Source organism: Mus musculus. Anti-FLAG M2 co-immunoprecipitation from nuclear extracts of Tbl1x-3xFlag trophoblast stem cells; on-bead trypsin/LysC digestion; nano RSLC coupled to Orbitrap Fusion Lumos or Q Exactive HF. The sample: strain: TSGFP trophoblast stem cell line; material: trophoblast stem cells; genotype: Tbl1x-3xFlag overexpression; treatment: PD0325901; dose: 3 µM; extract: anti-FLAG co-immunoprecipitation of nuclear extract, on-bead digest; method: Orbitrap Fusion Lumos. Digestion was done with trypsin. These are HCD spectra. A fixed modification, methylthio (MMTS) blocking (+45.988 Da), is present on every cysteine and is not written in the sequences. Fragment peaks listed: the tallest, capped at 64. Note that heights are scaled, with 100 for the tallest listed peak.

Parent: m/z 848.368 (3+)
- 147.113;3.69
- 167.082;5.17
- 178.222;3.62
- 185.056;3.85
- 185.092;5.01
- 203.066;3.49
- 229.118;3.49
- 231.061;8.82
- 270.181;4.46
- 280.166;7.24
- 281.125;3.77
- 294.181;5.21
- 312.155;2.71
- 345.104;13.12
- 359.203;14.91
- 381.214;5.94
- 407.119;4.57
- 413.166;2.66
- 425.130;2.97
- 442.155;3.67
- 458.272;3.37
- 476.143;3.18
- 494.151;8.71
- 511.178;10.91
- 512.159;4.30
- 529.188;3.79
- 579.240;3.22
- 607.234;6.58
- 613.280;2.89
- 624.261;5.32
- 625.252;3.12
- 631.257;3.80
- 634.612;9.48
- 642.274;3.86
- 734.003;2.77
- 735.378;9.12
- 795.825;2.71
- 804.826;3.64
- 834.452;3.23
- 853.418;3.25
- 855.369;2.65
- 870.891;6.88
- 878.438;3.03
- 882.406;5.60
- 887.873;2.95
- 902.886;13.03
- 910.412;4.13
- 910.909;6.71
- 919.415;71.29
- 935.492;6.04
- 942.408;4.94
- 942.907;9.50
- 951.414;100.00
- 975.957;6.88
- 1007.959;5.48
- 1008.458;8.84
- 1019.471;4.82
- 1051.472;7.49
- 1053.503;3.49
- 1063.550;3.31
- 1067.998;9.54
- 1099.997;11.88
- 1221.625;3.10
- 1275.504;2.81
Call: DDNPSLPPFERPEAEAM(+15.99)CTSFK (0.99)
Calculated monoisotopic mass: 2542.0814 Da
Bond coverage: 11 of 21
Protein: Albumin (Alb, P07724)
Protein positions: 131-152
Precursor neutral mass: 2542.082 Da
Labelled peaks:
ion	m/z
y1	147.113
y2	294.181
y3	381.214
y5	631.257
y11	1275.504
y15(2+)	902.886
y16(2+)	951.414
y17(2+)	1007.959
y18(2+)	1051.472
y19(2+)	1099.997
b2	231.061
b3	345.104
b4	442.155
b5	529.188
b6	642.274
y15-CH4SO(2+)	870.891
y16-CH4SO(2+)	919.415
y16-H2O(2+)	942.408
y16-NH3(2+)	942.907
y17-CH4SO(2+)	975.957
y18-CH4SO(2+)	1019.471
y19-CH4SO(2+)	1067.998
b4-NH3	425.130
b5-H2O	511.178
b5-NH3	512.159
b6-H2O	624.261
b6-NH3	625.252
a2	203.066
PS-H2O internal	167.082
PS internal	185.092
y17(2+) isotope	1008.458
Further peaks fit a co-eluting peptide: GLVEPVDVVDNADGTQTVNYVPSR, 3+, precursor 848.76. Ions: b3 270.181, y3 359.203, y4 458.272, y6 735.378, y8 935.492, y9 1063.550, y11 1221.625